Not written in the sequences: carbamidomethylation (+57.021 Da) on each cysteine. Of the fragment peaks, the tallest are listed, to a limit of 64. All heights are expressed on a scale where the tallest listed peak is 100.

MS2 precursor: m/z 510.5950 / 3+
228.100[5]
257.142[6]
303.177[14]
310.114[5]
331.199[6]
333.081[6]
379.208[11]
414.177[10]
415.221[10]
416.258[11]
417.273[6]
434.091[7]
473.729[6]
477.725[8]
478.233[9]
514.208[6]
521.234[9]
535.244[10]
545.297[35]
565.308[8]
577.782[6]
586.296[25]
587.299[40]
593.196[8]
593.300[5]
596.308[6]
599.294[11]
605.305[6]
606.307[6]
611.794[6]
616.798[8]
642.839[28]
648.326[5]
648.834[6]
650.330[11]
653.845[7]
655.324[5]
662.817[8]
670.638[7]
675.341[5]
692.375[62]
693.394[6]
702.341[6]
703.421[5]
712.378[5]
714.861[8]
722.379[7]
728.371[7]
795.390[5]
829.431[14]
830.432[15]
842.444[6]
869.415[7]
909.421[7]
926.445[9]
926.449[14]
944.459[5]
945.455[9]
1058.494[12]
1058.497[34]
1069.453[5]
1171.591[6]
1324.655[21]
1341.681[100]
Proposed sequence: STGLLNDHFELAGR
ID confidence: almost certain, 99%
Modified residues: none | Formula: C66H104N20O22 | Monoisotopic mass: 1528.7634 Da | Precursor mass error: -0.2 ppm | Intensity explained: 57% | Bonds covered: 10 of 13 | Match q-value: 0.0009 | Observed mass: 1528.763 Da | Specificity: one end was not made by the enzyme | Stretches of unproven order: S1-T2, A12-R14
Fragment annotation: {"1341.681": "y12+", "692.375": "y6+", "545.297": "y5+", "1058.497": "y9+", "642.839": "y11++", "586.296": "y10++", "1324.655": "y12-NH3+", "830.432": "y7+ M+1", "926.449": "y8-H2O+", "829.431": "y7+", "303.177": "y3+", "416.258": "y4+", "414.177": "HFE internal", "415.221": "y7++", "521.234": "y9-NH3++", "577.782": "y10-NH3++", "1171.591": "y10+", "605.305": "b11-H2O++", "514.208": "NDHF internal", "944.459": "y8+", "228.100": "b3-H2O+", "675.341": "y6-NH3+"}

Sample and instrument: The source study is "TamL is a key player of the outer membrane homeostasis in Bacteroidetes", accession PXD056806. The sample was sourced from Flavobacterium johnsoniae. Sample details: medium: CYE medium. Cleavage enzyme: trypsin. Analysis was carried out on timsTOF Pro.